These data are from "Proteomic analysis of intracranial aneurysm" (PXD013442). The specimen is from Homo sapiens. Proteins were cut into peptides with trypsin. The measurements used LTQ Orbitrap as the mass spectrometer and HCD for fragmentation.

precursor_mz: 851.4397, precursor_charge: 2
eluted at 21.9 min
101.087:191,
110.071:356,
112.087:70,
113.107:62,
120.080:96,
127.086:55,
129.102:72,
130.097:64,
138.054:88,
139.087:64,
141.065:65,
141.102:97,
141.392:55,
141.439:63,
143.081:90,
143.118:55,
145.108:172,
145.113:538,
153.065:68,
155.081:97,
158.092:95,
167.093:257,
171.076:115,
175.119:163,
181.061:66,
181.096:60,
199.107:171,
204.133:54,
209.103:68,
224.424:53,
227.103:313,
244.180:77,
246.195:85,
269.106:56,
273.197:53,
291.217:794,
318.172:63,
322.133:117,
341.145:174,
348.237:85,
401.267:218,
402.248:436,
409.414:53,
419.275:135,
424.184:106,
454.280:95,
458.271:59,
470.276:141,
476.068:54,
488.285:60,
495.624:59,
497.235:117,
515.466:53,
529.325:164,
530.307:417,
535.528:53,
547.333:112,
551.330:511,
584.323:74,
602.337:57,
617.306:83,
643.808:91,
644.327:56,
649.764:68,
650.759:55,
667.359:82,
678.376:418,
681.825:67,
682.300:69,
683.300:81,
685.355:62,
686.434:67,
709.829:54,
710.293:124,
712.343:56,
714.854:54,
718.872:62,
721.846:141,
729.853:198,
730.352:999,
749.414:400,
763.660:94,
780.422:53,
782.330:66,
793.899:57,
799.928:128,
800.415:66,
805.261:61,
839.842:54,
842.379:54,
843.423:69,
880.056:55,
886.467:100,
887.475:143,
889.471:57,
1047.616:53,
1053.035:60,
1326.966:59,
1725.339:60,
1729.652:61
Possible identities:
* [iTRAQ4plex]-VPENTMHAMQQK[iTRAQ4plex]	0.99
Monoisotopic mass: 1700.8582 Da
Precursor mass error: +3.9 ppm
Organism: Homo sapiens
Neutral mass: 1700.865 Da
Residues the ladder does not order: P2-E3, T5-M6
Fragment matches: y1 +K[iTRAQ4plex] = 291.217, y2 +Q = 419.275, y3 +Q = 547.333, y4 +M = 678.376, y5 +A = 749.414, y6 +H = 886.467, y11^2 = 729.853, b1 +[iTRAQ4plex]-V = 244.180, b3 +PE = 470.276, b4 +N = 584.323, y2-H2O = 401.267, y2-NH3 = 402.248, y3-H2O = 529.325, y3-NH3 = 530.307, b5-H2O = 667.359, internal PEN = 341.145, internal PENTMH = 710.293, immonium H = 110.071